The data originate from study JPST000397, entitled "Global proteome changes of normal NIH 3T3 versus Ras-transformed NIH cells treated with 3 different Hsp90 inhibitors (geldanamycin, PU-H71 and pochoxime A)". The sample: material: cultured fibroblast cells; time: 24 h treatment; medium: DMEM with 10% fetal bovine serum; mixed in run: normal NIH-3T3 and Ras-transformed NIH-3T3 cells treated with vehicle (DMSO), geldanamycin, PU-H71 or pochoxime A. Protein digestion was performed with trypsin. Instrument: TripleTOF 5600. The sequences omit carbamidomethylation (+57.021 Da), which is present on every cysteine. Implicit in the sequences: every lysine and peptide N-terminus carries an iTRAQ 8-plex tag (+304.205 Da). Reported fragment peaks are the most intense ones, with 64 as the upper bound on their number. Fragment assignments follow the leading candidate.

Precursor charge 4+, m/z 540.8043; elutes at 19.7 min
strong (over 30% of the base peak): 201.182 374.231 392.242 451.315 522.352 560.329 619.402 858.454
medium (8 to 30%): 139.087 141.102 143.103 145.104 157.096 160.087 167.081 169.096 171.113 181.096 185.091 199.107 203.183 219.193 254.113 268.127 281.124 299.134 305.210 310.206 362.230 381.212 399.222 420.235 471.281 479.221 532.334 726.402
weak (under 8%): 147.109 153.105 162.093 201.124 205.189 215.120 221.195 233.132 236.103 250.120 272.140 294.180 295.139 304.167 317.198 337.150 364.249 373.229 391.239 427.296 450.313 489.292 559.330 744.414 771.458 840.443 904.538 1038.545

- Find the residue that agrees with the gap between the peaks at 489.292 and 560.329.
  Gap: 71.037 | Match: alanine (A) | Residue mass: 71.037

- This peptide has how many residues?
  Residue count: 16.

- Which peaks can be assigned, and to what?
  - 141.102: internal-PA-CO
- 157.096: internal-PS-CO
- 167.081: internal-PS-H2O
- 169.096: internal-PA
- 171.113: internal-PT-CO
- 181.096: internal-PT-H2O
- 185.091: internal-PS
- 199.107: internal-PT
- 201.124: internal-LS
- 281.124: internal-PSN-H2O
- 299.134: internal-PSN
- 305.210: intact tag
- 310.206: y(3)^2
- 364.249: a(1)
- 392.242: b(1)
- 399.222: internal-PTLS
- 451.315: y(1)
- 471.281: b(2)-H2O
- 489.292: b(2)
- 522.352: y(2)
- 532.334: a(3)
- 560.329: b(3)
- 619.402: y(3)
- 726.402: b(5)-H2O
- 744.414: b(5)
- 840.443: b(6)-H2O
- 858.454: b(6)
- 904.538: y(6)
- 1038.545: b(8)-H2O

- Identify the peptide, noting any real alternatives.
    SPAPSNPTLSPSTPAK, 99%

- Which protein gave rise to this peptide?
  Myb-binding protein 1A (Mybbp1a, Q7TPV4), residues 1244 to 1259.

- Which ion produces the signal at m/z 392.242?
  m/z 392.242 is due to b(1), that is, the first residue (S), charge 1+.

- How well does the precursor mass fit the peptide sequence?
  Theoretical m/z = 540.8085, thus error = -7.7 ppm.

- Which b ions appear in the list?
  b1, b2, b3, b5 and b6.